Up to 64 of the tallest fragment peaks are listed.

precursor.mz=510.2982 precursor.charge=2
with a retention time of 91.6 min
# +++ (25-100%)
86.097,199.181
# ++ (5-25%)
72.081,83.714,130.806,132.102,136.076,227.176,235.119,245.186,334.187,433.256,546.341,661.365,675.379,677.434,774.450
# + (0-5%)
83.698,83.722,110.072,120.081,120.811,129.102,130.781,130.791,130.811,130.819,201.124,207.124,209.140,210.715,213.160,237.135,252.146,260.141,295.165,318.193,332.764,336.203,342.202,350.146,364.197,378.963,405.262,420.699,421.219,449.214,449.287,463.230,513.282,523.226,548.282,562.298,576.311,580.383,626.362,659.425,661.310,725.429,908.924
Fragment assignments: 132.102 [y1+]; 237.135 [b2+]; 336.203 [b3+]; 449.287 [b4+]; 546.341 [b5+]; 675.379 [b6+]; 774.450 [b7+]; 318.193 [b3-H2O+]; 209.140 [a2+]; 213.160 [internal VL]; 72.081 [immonium V]; 86.097 [immonium L/I]; 110.072 [immonium H]
Plausible peptides:
1. VHVLPEVGGI 99%
Mods: none
Chemical formula: C47H78N12O13
Calculated mass: 1018.5811 Da
Mass error: +0.7 ppm
Intensity explained: 46%
Backbone bonds with an ion: 7 of 9
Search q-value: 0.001
Neutral mass: 1018.582 Da
Likely co-fragmented peptide: ILDPHVVLL, charge 2, m/z 509.82; its peaks: 227.176 [b2+]; 245.186 [y2+]; 342.202 [b3+]; 576.311 [b5+]; 580.383 [y5+]; 677.434 [y6+]

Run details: This one is from Homo sapiens. Recorded for this sample: material: leukemic blasts; clinical group: acute myeloid leukemia; extract: MHC class I peptides. Peptides analyzed as is, no protease digest. Which instrument? Q Exactive HF.